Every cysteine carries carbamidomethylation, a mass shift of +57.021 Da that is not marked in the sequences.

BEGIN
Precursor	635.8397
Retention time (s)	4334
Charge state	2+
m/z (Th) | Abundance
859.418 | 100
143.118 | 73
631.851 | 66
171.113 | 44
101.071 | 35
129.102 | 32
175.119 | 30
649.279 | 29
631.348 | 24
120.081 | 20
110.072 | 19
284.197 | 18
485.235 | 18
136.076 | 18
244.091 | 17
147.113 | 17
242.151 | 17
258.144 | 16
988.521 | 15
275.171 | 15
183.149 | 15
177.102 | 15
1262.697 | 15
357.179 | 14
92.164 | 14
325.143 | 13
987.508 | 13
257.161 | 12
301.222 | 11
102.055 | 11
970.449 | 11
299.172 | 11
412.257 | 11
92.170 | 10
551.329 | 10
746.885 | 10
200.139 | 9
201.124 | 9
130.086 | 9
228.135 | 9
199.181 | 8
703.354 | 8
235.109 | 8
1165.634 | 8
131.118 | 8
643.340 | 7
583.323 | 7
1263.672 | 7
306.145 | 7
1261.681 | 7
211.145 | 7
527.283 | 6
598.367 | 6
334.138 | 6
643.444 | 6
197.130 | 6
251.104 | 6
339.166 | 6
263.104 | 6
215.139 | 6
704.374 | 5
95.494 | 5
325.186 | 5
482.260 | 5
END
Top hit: LGIQPIPMMDR
Confidence in the match: 0.99
Mods: none | Molecular formula: C55H95N15O15S2 | Precursor error: +5.9 ppm | Explained intensity: 39% | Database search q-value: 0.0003 | Residues whose order the peaks leave open: L1-G2, P5-I6, P7-D10
Identified fragments: y1+ (175.119) | y5+ (649.279) | y5++ (325.143) | y7+ (859.418) | b2+ (171.113) | b3+ (284.197) | b4+ (412.257) | y8-NH3+ (970.449) | y8-H2O++ (485.235) | a2+ (143.118) | int GIQ (299.172) | immonium Q (101.071)

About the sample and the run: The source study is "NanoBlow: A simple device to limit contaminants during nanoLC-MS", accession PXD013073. The biological material was derived from Mus musculus. Sample details: material: brain tryptic digest; dose: 100 ng peptide injected. The digesting enzyme was trypsin. These are HCD spectra acquired on Q Exactive.